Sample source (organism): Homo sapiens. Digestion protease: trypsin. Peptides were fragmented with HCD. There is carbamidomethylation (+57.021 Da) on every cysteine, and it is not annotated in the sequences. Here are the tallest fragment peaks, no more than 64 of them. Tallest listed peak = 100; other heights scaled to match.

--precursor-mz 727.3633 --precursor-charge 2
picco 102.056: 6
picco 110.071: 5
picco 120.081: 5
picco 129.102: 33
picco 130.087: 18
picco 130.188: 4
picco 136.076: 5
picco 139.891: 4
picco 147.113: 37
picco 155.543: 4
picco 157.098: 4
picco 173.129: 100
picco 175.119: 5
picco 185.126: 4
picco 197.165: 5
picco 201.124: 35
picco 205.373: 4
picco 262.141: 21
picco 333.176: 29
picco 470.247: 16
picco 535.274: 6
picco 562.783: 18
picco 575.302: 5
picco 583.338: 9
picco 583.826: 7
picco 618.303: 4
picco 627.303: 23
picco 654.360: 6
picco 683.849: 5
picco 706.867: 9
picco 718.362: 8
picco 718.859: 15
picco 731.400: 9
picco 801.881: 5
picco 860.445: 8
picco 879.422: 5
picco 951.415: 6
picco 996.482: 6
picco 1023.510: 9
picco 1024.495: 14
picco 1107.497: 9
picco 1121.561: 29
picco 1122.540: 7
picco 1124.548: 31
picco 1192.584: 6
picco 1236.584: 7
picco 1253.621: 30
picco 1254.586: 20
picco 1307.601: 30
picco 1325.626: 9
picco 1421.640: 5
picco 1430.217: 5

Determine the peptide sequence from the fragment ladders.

A neutral mass of 1452.712 Da follows from the precursor at m/z 727.3633 with charge 2+.

Beginning at water plus a proton (19.018), read the y ions from the C-terminus:
y1 147.113: +128.095 = K
y2 262.141: +115.028 = D
y3 333.176: +71.035 = A
y5 575.302: +242.126 = a gap that fits E + L/I, or K + N (order open)
y6 731.400: +156.098 = R
y7 860.445: +129.045 = E
y8 1023.510: +163.065 = Y
y9 1124.548: +101.038 = T
Between the last y ion and the whole peptide (MH+): 329.17 = an open gap

Take a proton (1.007) as the start and read the b series from the N-terminus:
b2 201.124: +200.117 = a gap that fits L/I + S, or T + V (order open)
b 879.422: +678.298 = an open gap
b 1121.561: +242.139 = a gap that fits E + L/I, or K + N (order open)
b 1192.584: +71.023 = A
b 1307.601: +115.017 = D
Step from the last b ion to MH+ less water: 128.11 = K

Joining the ladders at b 201.124 and y 1124.548: 129.05 = E

Putting the steps together: [200.117 Da]ETYER[242.139 Da]ADK. This is not a full sequence.

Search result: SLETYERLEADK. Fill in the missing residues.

- SL: calculated 200.116, observed 200.117
- LE: calculated 242.127, observed 242.139
Total: 1452.710 Da calculated, 1452.712 Da from the precursor.

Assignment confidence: confident, 99%
Annotated peaks: 173.13 a2; 147.11 y1; 201.12 b2; 129.10 y1-H2O; 1124.55 y9; 1307.60 b11; 333.18 y3; 1121.56 b9; 627.30 y10^2; 262.14 y2; 130.09 y1-NH3; 562.78 y9^2; 718.86 precursor-NH3^2; 1023.51 y8; 731.40 y6; 718.36 precursor-H2O^2; 860.45 y7; 1236.58 y10-NH3; 1192.58 b10; 102.06 imm. E; 879.42 b7; 683.85 y11^2; 575.30 y5; 136.08 imm. Y; 618.30 y10-H2O^2